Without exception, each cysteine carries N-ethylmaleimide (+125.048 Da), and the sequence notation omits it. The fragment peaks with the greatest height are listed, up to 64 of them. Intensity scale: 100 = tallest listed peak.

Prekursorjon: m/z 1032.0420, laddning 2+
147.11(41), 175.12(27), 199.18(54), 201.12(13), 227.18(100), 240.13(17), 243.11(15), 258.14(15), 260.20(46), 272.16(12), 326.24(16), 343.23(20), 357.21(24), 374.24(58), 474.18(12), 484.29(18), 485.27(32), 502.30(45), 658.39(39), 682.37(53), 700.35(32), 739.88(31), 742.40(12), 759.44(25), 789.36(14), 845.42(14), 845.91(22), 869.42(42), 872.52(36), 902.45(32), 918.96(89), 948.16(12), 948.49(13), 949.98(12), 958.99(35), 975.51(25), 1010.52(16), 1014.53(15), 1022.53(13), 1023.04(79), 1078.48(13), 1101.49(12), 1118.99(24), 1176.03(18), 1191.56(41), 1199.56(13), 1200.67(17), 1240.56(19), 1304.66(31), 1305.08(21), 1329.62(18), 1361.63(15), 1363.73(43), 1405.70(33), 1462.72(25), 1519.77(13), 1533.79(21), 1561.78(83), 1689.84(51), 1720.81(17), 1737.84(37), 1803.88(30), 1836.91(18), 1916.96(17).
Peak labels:
147.11 y1 +K
260.20 y2 +L
374.24 y3 +N
502.30 y4 +Q
658.39 y6 +GV
759.44 y7 +T
872.52 y8 +L
1200.67 y11 +GRD
1363.73 y12 +Y
682.37 y12^2
739.88 y13^2 +D
1737.84 y16 +GSD
869.42 y16^2
1836.91 y17 +V
918.96 y17^2
975.51 y18^2 +L
227.18 b2 +LL
326.24 b3 +V
700.35 b7
1191.56 b11
1405.70 b13 +LT
1462.72 b14 +G
1561.78 b15 +V
1689.84 b16 +Q
1803.88 b17 +N
902.45 b17^2
1916.96 b18 +L
958.99 b18^2
357.21 y3-17
484.29 y4-18
485.27 y4-17
1720.81 y16-17
949.98 b18-18^2
199.18 a2
1533.79 a15
1023.04 prec-18^2
240.13 int. TGV-18
243.11 int. QN
258.14 int. TGV
272.16 int. LTG
Proposed peptide: LLVGSDDYGRDLTGVQNLK
ID confidence: 99%
Formula: C89H147N25O31; Calculated mass: 2062.0695 Da; Error: -0.0 ppm; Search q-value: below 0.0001; From protein: Spectrin alpha chain (alpha-Spec, P13395); Position in protein: 1733-1751; Taxon: Drosophila melanogaster; Order not shown by the fragments: G4-D6, G9-D11

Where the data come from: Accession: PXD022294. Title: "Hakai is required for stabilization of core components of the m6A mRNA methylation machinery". Sample from Drosophila melanogaster. Experimental condition: strain: S2R+; material: cells; genotype: control knockdown (lacZ dsRNA). Peptides were generated by digestion with trypsin. Data were collected with HCD fragmentation on Q Exactive Plus.